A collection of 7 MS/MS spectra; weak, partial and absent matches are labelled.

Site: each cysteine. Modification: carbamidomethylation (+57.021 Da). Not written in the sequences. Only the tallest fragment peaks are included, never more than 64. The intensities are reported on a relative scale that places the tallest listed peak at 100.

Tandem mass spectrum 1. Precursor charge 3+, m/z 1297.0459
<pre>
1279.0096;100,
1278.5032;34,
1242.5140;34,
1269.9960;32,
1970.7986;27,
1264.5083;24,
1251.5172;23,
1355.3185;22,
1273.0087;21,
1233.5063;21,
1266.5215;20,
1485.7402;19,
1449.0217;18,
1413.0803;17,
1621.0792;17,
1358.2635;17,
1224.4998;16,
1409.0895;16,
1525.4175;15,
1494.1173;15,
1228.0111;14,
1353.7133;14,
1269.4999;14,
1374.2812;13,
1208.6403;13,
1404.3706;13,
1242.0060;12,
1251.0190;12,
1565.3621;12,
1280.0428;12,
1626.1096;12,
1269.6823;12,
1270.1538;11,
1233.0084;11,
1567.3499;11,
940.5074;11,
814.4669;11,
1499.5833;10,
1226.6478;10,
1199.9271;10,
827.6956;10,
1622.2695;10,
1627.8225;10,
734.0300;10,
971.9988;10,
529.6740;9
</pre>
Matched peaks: nothing assigned
Top candidate: unassigned

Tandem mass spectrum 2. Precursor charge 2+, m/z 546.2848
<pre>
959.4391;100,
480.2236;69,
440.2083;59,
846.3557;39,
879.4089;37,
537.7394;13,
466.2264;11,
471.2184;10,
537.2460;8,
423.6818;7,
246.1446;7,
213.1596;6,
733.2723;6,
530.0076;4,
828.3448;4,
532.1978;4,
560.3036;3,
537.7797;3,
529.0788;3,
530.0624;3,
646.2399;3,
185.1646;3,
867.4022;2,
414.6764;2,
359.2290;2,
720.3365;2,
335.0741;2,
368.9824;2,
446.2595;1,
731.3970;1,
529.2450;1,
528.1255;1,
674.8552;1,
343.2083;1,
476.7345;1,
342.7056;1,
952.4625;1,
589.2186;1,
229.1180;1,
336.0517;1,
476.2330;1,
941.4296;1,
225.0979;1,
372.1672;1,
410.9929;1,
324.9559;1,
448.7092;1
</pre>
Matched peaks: nothing assigned
Top candidate: no peptide assigned

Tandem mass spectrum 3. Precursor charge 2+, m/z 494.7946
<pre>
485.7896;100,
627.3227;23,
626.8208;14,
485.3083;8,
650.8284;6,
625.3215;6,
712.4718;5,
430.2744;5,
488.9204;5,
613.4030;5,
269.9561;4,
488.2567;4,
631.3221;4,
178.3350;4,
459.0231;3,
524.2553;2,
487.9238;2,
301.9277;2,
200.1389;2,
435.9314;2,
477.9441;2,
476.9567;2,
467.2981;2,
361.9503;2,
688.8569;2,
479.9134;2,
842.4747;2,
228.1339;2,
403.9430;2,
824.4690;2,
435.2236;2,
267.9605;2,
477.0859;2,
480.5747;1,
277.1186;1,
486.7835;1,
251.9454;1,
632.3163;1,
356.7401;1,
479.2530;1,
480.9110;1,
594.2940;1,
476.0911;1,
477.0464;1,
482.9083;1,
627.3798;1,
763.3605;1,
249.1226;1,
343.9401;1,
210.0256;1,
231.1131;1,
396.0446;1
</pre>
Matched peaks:
249.1226 → a2
277.1186 → b2
356.7401 → y7++
430.2744 → y8++
485.3083 → y5
485.7896 → precursor-H2O++
613.4030 → y6
712.4718 → y7
824.4690 → b8-H2O
842.4747 → b8
Top candidate: EFVKPAGLK
Posterior probability: 80%

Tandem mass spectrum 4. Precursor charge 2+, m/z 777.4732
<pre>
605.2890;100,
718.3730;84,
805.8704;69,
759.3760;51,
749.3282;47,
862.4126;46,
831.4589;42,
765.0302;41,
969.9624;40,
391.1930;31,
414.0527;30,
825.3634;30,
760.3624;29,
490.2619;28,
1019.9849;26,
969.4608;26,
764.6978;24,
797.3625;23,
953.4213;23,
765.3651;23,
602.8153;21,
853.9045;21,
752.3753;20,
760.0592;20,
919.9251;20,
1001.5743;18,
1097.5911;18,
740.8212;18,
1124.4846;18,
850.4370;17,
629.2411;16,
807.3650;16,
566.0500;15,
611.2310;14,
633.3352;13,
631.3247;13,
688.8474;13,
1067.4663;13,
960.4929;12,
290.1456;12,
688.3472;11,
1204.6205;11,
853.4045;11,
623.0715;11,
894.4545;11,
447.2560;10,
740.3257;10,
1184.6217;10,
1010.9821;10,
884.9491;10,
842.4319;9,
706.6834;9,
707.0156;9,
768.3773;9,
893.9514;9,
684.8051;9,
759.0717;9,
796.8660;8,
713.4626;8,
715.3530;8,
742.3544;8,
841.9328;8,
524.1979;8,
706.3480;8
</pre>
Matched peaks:
831.4589 → y8
1001.5743 → y10
Top candidate: LLVNLGINSITALGR
Posterior probability: 55%

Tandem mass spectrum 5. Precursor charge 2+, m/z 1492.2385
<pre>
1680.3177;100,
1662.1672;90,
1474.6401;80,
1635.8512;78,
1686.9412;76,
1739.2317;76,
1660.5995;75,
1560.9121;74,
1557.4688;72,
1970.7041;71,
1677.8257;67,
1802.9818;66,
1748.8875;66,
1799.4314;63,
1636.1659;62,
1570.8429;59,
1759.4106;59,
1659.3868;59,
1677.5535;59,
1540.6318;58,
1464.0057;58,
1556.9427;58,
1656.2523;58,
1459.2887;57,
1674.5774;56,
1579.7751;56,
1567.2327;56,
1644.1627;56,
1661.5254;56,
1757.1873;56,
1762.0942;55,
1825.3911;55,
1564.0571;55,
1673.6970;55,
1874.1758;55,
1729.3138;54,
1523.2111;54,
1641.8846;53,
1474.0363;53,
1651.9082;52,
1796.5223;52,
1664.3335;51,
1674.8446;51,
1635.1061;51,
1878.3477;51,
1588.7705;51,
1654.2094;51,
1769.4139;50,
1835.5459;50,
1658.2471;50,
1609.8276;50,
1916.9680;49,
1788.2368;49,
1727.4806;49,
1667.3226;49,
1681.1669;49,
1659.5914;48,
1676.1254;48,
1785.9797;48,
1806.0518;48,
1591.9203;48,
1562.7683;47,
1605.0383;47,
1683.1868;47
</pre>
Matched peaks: nothing assigned
Top candidate: no peptide assigned

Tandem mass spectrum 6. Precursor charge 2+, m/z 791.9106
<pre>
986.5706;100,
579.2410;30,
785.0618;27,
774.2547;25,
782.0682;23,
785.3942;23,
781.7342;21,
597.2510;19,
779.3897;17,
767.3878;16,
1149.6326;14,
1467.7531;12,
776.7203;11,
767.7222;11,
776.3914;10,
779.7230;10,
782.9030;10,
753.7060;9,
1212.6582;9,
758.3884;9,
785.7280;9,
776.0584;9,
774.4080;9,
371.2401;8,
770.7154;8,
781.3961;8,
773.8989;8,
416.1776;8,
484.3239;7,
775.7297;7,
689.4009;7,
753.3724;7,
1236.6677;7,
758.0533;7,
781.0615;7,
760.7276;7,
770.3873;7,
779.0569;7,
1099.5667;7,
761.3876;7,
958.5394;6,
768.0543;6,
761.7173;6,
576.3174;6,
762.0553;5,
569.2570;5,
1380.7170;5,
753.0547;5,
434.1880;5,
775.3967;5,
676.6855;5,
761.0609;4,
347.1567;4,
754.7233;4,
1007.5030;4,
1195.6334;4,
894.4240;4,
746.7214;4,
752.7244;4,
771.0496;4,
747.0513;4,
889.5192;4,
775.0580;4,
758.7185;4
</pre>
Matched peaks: nothing assigned
Top candidate: unassigned

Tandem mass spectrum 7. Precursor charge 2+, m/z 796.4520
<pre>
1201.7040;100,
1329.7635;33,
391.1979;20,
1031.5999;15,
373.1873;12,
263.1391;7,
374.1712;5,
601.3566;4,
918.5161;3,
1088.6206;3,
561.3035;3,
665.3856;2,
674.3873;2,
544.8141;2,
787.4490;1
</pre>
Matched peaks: nothing assigned
Top candidate: unknown

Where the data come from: The sample was prepared from Staphylococcus aureus. Conditions of this sample: strain: USA300 JE2; material: cells; medium: tryptic soy agar with 100 mM MgCl2; time: 24 h growth; extract: streptavidin enrichment of probe-labelled proteins. Cleaved with trypsin. Recorded with CID fragmentation (instrument: LTQ Orbitrap).